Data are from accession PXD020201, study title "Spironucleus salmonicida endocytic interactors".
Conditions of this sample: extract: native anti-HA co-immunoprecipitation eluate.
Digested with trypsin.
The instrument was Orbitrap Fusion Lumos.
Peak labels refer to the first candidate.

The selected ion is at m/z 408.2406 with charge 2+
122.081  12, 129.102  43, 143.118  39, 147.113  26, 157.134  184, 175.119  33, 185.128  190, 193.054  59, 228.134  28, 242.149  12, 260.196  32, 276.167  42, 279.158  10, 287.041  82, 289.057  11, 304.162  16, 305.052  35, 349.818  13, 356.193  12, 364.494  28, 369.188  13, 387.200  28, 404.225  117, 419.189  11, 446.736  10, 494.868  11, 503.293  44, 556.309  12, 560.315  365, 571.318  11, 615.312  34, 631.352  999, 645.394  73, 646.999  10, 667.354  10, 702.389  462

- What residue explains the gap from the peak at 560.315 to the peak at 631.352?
  The peaks are 71.037 apart, matching alanine (A) with residue mass 71.037.

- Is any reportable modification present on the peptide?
  Negative.

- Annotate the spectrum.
  631.352,y6
702.389,y7
560.315,y5
185.128,b2
157.134,a2
404.225,y3
503.293,y4
276.167,y2
175.119,y1
228.134,internal-VQ
387.200,y3-NH3
356.193,internal-AGVQ

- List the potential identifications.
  {"LAAGVQTR": "99%"}

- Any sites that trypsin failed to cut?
  Zero.

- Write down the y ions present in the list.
  y1, y2, y3, y4, y5, y6 and y7.

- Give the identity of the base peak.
  m/z 631.352 is identified as y6, representing the last 6 residues (AGVQTR), charge 1+.

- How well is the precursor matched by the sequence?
  The theoretical value, m/z 408.2403, yields a relative error of +0.7 ppm.